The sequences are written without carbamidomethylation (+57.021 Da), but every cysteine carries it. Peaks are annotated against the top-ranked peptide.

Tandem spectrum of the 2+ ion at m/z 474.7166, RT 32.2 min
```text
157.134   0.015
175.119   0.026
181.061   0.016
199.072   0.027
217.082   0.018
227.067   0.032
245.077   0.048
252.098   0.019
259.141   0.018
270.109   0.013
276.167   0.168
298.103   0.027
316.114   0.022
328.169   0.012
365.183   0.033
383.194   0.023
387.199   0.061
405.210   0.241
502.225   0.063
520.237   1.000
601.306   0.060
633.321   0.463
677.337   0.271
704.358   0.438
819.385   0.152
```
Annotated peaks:
175.119	y(1)
276.167	y(2)
405.210	y(3)
520.237	y(4)
633.321	y(5)
704.358	y(6)
819.385	y(7)
245.077	b(2)
316.114	b(3)
259.141	y(2)-NH3
387.199	y(3)-H2O
502.225	y(4)-H2O
227.067	b(2)-H2O
298.103	b(3)-H2O
217.082	a(2)
Proposed peptide: EDALN[Deamidated]ETR
Reliability: 99%
Elemental formula: C37H61N11O18
Calculated monoisotopic mass: 947.4196 Da
Backbone bonds with an ion: 7 of 7
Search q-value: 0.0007
Protein match: Clusterin (CLU, P10909)
Residues: 82-89

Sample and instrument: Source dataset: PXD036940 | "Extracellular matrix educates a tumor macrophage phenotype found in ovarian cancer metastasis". The biological source of the sample is Homo sapiens. Experimental condition: clinical group: ovarian cancer metastasis; extract: ECM enrichment, urea solubilization, trypsin digest. The proteins were cleaved with trypsin. Analysis was carried out on Q Exactive.